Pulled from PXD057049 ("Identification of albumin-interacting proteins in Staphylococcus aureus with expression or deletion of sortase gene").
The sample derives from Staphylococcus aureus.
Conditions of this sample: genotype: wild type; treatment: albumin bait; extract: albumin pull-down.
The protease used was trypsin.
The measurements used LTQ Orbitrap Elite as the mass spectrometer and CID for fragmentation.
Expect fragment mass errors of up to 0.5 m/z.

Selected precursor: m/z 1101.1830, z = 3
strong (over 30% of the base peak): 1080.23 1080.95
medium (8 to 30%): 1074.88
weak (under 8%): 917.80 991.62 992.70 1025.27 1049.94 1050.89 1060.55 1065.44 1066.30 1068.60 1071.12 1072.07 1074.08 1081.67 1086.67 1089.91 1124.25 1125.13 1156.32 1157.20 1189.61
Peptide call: none found
Observed mass: 3300.527 Da